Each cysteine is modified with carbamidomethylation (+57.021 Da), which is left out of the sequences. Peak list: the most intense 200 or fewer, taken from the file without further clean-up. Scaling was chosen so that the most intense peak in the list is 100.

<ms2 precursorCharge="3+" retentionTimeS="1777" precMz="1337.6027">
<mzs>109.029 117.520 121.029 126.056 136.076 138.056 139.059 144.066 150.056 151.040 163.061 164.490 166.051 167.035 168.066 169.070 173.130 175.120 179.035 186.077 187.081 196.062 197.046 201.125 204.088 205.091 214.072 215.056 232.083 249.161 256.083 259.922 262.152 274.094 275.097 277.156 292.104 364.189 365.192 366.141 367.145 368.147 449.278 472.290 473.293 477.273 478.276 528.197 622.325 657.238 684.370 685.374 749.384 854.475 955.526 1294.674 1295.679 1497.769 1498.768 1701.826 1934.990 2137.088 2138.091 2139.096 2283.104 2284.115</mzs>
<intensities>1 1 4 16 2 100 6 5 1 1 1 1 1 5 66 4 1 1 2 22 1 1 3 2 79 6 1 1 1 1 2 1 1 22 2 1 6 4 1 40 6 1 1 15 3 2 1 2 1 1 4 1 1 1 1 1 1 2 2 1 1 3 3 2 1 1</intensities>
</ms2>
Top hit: unassigned

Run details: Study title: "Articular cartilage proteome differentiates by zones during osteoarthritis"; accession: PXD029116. Sample source (organism): Homo sapiens. Sample conditions: material: articular cartilage; extract: deep zone. Digest: trypsin. Which instrument? Q Exactive.